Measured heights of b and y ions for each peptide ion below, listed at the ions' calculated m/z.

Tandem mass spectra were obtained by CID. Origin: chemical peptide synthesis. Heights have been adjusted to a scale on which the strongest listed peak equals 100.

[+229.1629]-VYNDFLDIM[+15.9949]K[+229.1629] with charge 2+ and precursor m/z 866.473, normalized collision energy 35
329.2386 [15] b1; 376.2757 [12] y1; 432.7567 [5] y5++; 492.3019 [9] b2; 523.3112 [7] y2; 606.3448 [9] b3; 620.8259 [5] y8++; 636.3952 [47] y3;
702.3575 [4] y9++; 721.3718 [87] b4; 751.4221 [14] y4; 868.4402 [4] b5; 981.5243 [18] b6; 1011.5746 [39] y6; 1096.5513 [100] b7; 1126.6016 [6] y7;
1209.6353 [17] b8; 1240.6445 [7] y8; 1356.6707 [5] b9; 1403.7078 [16] y9

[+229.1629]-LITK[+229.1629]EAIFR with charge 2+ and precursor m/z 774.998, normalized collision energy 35
322.1874 [2] y2; 343.2543 [65] b1; 456.3383 [3] b2; 457.8256 [2] b4++; 496.8082 [2] y6++; 506.3085 [10] y4; 522.3469 [5] b5++; 557.3860 [100] b3;
557.8654 [7] b6++; 603.8740 [6] y8++; 614.4075 [11] b7++; 635.3511 [2] y5; 687.9417 [13] b8++; 914.6439 [3] b4; 992.6090 [3] y6; 1043.6865 [10] b5;
1093.6567 [6] y7; 1114.7236 [3] b6; 1206.7407 [6] y8; 1227.8077 [3] b7; 1374.8761 [7] b8

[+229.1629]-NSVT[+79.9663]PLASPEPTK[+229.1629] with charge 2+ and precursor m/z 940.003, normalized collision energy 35
344.2131 [5] b1; 376.2757 [15] y1; 431.2452 [8] b2; 477.3234 [3] y2; 530.3136 [7] b3; 536.3160 [1] y8++; 574.3762 [21] y3; 584.8424 [2] y9++;
675.3494 [1] y10++; 703.4188 [1] y4; 711.3276 [4] b4; 724.8836 [1] y11++; 768.3996 [11] y12++; 800.4716 [19] y5; 808.3804 [7] b5; 887.5035 [23] y6;
921.4644 [31] b6; 958.5406 [8] y7; 992.5015 [10] b7; 1071.6248 [1] y8; 1079.5336 [4] b8; 1168.6775 [100] y9; 1176.5863 [2] b9; 1305.6289 [7] b10;
1349.6915 [2] y10; 1503.7294 [2] b12; 1535.7920 [2] y12